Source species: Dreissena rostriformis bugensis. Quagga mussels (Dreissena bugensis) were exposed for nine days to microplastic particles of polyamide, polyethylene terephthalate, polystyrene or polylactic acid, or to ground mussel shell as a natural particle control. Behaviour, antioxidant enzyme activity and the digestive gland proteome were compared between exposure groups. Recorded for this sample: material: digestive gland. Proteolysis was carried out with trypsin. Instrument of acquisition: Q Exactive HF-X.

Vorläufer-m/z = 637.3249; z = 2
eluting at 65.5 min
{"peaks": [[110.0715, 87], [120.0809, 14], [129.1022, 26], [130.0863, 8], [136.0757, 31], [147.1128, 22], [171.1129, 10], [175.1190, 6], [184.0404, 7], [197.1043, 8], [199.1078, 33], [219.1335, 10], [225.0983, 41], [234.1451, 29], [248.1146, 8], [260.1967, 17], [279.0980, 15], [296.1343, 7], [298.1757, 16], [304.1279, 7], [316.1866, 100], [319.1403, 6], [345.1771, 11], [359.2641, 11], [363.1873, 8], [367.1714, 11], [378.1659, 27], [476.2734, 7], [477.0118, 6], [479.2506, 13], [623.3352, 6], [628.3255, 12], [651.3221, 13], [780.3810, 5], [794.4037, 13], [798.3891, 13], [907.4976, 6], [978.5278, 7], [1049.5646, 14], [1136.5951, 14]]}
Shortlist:
* HSAAIGNFLESK (90%)
PTMs: none; Molecular formula: C56H88N16O18; Theoretical neutral mass: 1272.6463 Da; Precursor error: -8.6 ppm; Bonds covered: 10 of 11; Protein: L-dopachrome isomerase (DPMN_014726, A0A9D4S3R0); Residues: 75-86; Precursor neutral mass: 1272.635 Da; Specificity: one end was not made by the enzyme; Order not shown by the fragments: G6-N7
What each peak is: Imm-H 110.07 | Imm-F 120.08 | y1-H2O+ 129.10 | y1-NH3+ 130.09 | y1+ 147.11 | internal IG 171.11 | a2+ 197.10 | b2+ 225.10 | y2+ 234.15 | b3+ 296.13 | internal GNF 319.14 | y3-H2O+ 345.18 | y3+ 363.19 | b4+ 367.17 | y4+ 476.27 | y5+ 623.34 | p-H2O++ 628.33 | b7+ 651.32 | b8-H2O+ 780.38 | y7+ 794.40 | b8+ 798.39 | y8+ 907.50 | y9+ 978.53 | y10+ 1049.56 | y11+ 1136.60